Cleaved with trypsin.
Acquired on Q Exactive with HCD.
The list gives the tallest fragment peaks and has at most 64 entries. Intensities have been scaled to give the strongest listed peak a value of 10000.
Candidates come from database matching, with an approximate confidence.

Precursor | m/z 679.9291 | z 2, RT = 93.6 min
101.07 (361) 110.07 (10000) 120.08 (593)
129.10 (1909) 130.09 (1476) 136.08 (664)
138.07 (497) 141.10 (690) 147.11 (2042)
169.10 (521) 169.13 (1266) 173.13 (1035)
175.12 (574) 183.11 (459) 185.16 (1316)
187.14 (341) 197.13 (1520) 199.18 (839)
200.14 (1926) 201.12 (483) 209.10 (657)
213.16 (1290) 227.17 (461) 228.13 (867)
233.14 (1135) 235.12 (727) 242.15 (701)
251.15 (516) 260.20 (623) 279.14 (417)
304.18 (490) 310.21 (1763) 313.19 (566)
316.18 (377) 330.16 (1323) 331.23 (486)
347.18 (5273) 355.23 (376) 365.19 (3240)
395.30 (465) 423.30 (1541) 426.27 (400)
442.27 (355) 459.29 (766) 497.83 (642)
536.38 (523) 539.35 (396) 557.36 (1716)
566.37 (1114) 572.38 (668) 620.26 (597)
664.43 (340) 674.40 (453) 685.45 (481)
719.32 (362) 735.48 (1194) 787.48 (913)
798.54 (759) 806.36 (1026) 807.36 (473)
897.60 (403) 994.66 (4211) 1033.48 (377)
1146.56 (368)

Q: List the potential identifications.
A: NIHPVIIIQALK, probability 99%

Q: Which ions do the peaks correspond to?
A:
| m/z | ion |
|---|---|
| 147.11 | y1 |
| 260.20 | y2 |
| 331.23 | y3 |
| 459.29 | y4 |
| 572.38 | y5 |
| 685.45 | y6 |
| 798.54 | y7 |
| 897.60 | y8 |
| 994.66 | y9 |
| 497.83 | y9^2 |
| 566.37 | y10^2 |
| 228.13 | b2 |
| 365.19 | b3 |
| 674.40 | b6 |
| 787.48 | b7 |
| 129.10 | y1-18 |
| 130.09 | y1-17 |
| 442.27 | y4-17 |
| 347.18 | b3-18 |
| 200.14 | a2 |
| 169.13 | internal PV-28 |
| 185.16 | internal VI-28 |
| 197.13 | internal PV |
| 199.18 | internal II-28 |
| 213.16 | internal VI |
| 227.17 | internal II |
| 235.12 | internal HP |
| 242.15 | internal IQ |
| 251.15 | internal IH |
| 310.21 | internal PVI |
| 313.19 | internal IQA |
| 355.23 | internal IIQ |
| 423.30 | internal PVII |
| 426.27 | internal IIQA |
| 536.38 | internal PVIII |
| 101.07 | Imm-Q |
| 110.07 | Imm-H |

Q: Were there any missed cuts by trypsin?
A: Zero.

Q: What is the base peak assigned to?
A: It is Imm-H at m/z 110.07: the immonium ion of histidine.

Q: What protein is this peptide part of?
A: T-complex protein 1 subunit gamma (DASC09_051860, A0AAV5QTI2, Saccharomycopsis crataegensis), residues 115 to 126.